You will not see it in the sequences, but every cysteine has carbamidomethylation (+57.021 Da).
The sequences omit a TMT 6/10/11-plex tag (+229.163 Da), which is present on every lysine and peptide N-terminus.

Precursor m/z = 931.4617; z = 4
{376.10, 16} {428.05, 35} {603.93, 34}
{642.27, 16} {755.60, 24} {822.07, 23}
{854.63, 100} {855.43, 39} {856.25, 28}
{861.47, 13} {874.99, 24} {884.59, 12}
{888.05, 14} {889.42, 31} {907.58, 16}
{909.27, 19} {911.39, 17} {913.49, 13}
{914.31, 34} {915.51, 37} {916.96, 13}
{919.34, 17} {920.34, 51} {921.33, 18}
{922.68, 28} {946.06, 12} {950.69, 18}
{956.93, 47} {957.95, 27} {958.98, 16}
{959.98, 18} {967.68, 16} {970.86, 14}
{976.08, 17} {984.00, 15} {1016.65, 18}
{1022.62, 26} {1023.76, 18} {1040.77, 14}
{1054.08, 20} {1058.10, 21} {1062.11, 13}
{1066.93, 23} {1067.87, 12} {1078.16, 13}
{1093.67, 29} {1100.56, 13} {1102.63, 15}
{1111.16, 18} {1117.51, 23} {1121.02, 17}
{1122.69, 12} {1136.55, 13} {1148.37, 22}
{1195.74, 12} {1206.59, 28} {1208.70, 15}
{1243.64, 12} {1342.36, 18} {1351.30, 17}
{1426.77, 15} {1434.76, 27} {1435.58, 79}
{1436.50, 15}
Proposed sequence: TLPTLVPAPPSAEDESAFSDDFPSSLDEDSK, 90%
Formula: C158[13C]8H254N34[15N]2O60
Monoisotopic mass: 3721.8140 Da
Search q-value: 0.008
Protein match: Ankyrin-2 (Ank2, Q8C8R3)
Precursor neutral mass: 3721.818 Da
Peak assignments:
* 376.10 = y1
* 1206.59 = y9
* 603.93 = y9^2
* 1435.58 = y25^2
* 642.27 = b4
* 755.60 = b5
* 854.63 = b6
* 428.05 = b6^2
* 1022.62 = y7 or b8
* 1342.36 = b24-H2O^2 or y23-H2O^2
* 1351.30 = y23^2 or b24^2
* 855.43 = b6 isotope

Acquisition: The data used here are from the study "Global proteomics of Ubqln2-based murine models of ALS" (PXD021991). Species listed for the study: Homo sapiens and Mus musculus. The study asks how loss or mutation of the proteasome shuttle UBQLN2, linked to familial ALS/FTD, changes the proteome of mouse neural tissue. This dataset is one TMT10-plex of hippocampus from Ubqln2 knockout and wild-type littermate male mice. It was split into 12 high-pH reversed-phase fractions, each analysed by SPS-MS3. Peptides were generated by digestion with trypsin. The method of fragmentation was CID. Fragment masses are of low resolution, good to about 0.5 m/z.